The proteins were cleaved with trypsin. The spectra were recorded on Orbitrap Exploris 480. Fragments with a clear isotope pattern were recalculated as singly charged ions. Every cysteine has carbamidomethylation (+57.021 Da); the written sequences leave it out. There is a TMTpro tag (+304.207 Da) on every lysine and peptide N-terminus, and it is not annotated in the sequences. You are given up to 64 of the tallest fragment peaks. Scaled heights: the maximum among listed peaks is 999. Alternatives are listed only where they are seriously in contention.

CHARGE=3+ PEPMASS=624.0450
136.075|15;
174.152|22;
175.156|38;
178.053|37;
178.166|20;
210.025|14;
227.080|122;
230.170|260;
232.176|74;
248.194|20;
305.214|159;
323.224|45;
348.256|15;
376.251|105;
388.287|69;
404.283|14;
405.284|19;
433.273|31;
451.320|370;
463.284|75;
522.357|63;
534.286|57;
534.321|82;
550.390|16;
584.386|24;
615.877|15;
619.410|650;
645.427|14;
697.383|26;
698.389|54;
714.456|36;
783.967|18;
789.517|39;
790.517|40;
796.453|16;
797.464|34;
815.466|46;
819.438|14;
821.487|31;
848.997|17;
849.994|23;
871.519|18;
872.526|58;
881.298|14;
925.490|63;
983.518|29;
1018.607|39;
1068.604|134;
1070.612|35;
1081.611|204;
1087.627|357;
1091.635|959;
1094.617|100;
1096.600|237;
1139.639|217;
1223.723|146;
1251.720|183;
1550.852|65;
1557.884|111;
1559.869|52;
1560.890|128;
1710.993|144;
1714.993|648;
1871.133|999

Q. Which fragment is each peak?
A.
- y1, 451.320
- y2, 522.357
- y3, 619.410
- y5, 789.517
- b2, 534.286
- b4, 1081.611
- b6, 1251.720
- a6, 1223.723
- intact tag, 305.214
- y5+i, 790.517

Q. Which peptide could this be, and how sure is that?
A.
1. NDKDGIPAK | 98%

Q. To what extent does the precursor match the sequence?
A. The mass error is -0.5 ppm, as the calculated m/z is 624.0453.